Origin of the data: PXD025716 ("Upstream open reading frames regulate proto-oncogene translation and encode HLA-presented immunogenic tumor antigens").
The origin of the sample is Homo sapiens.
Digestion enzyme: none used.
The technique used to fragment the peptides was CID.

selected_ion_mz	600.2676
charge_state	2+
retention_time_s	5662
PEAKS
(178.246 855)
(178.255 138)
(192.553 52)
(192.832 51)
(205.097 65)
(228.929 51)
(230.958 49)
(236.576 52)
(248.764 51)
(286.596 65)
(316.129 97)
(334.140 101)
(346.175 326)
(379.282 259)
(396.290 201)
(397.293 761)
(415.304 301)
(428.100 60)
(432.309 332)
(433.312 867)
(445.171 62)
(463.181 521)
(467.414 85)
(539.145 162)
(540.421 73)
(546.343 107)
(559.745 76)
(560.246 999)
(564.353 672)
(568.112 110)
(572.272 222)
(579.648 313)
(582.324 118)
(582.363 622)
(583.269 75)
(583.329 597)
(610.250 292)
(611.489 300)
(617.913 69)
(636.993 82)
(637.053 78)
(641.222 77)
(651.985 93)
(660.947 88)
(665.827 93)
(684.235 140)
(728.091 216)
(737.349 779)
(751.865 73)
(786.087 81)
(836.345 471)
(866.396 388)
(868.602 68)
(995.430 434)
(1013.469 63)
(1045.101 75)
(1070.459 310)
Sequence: YSLPEFEEW
How sure: 99%
Lower-ranked matches: none
PTMs: none
Theoretical neutral mass: 1198.5183 Da
Error: +2.0 ppm
Intensity explained: 27%
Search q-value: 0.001
Precursor neutral mass: 1198.521 Da
Annotation: 205.097 y1, 316.129 y2-H2O, 334.140 y2, 346.175 b3-H2O, 445.171 y3-H2O, 463.181 y3, 572.272 b5-H2O, 610.250 y4, 737.349 b6, 836.345 y6, 866.396 b7, 995.430 b8